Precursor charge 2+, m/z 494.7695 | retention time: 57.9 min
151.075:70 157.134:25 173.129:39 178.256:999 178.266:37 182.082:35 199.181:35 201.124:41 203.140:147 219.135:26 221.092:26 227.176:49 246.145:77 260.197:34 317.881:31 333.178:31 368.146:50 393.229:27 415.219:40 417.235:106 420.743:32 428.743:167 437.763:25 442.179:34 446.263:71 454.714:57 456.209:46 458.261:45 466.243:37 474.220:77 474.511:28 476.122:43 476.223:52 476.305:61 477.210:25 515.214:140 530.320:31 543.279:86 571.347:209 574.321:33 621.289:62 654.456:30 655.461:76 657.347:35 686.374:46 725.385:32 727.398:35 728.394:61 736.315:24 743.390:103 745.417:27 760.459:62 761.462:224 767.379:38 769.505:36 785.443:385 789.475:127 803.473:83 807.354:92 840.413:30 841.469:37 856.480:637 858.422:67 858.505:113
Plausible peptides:
1) TLAEQSLNI (prob. 90%)
Modifications: none
Elemental formula: C42H73N11O16
Calculated mass: 987.5237 Da
Mass error: +0.8 ppm
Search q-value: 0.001
Fragment annotation: 246.15 -> y2, 415.22 -> b4, 446.26 -> y4, 543.28 -> b5, 574.32 -> y5, 725.39 -> b7-H2O, 743.39 -> b7, 840.41 -> b8-NH3
Probable co-eluting peptide: KLSEIDVAL, 2+, precursor 494.29. Ions: 203.14 -> y2, 417.24 -> y4, 458.26 -> b4, 530.32 -> y5, 571.35 -> b5, 686.37 -> b6, 785.44 -> b7, 856.48 -> b8

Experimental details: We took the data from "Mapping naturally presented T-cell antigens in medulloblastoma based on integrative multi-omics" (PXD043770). Source species: Homo sapiens. The sample: material: brain tumor tissue; clinical group: medulloblastoma; extract: HLA class I immunoprecipitation (W6/32). Measurement was carried out with no protease digestion. Acquired on Orbitrap Fusion Lumos with CID.